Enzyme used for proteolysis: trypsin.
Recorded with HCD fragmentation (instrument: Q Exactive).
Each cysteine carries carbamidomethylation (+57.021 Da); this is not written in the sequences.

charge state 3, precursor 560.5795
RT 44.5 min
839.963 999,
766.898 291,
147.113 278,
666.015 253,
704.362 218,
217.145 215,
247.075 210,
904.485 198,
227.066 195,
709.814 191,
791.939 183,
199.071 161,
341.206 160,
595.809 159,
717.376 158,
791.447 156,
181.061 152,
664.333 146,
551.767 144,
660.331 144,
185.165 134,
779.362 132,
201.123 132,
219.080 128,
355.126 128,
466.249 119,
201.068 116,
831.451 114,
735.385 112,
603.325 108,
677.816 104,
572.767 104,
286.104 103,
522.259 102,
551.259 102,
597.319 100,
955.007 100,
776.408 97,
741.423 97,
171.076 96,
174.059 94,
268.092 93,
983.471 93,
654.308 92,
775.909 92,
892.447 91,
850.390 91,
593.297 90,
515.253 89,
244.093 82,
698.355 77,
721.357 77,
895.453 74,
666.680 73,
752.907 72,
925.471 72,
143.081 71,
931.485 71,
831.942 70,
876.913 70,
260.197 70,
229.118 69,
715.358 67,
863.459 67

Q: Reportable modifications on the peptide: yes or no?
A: Yes, modified as follows: oxidation on M12.

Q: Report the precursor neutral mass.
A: Multiplying (m/z − 1.00728) by 3 gives a neutral mass of 1678.717 Da.

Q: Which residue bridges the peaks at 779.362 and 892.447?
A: Measured gap 113.085 versus residue mass 113.084: a match to leucine or isoleucine (L/I).

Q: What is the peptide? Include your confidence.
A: EDQYDHLDAADM[Oxidation]LK
Certainty: high
Also possible: nothing close

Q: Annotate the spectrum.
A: 147.113 = y1, 227.066 = b2-H2O, 260.197 = y2, 355.126 = b3-H2O, 515.253 = y9(2+), 522.259 = y4, 572.767 = y10(2+), 593.297 = y5, 664.333 = y6, 709.814 = y12-NH3(2+), 715.358 = y7-CH4SO, 779.362 = y7, 892.447 = y8

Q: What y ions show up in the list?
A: y1, y2, y4, y5, y6, y7, y8, y9 and y10.

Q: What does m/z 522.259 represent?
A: m/z 522.259 is y4: the last 4 residues (DMLK), charge 1+.

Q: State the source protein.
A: Heat shock 70 kDa protein 4 (HSPA4, E1BBY7), residues 720 to 733.

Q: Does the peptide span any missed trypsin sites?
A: No missed cleavages.